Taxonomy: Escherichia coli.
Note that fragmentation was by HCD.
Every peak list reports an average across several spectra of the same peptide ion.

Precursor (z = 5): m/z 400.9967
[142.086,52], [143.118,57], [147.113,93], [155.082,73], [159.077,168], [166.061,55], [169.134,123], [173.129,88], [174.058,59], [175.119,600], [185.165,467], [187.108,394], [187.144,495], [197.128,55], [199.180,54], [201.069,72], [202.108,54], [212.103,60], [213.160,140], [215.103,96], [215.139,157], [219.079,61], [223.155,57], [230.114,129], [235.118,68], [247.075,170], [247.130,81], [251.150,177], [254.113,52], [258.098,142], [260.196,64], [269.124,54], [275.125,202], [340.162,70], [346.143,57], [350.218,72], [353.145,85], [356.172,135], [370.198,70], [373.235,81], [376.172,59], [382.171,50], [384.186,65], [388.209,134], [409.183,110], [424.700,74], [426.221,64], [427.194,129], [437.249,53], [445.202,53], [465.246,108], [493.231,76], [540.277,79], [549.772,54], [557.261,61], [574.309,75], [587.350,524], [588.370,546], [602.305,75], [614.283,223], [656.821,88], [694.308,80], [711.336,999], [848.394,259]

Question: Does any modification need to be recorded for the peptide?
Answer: None to report.

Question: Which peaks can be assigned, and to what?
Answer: 175.12 y1 +R, 426.22 y3 +NH, 557.26 y4 +M, 614.28 y5 +G, 711.34 y6 +P, 356.17 y6^2, 848.39 y7 +H, 424.70 y7^2, 493.23 y8^2 +H, 549.77 y9^2 +L, 656.82 y11^2 +DV, 159.08 b2 +TG, 230.11 b3 +A, 445.20 b6 +AGS, 694.31 y6-17, 212.10 b3-18, 340.16 b5-18, 427.19 b6-18, 540.28 b7-18, 346.14 int. MDV, 350.22 int. VLH, 388.21 int. LHH, 465.25 int. DVLH

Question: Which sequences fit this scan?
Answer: TGAAGSLMDVLHHPGMNHR [99%]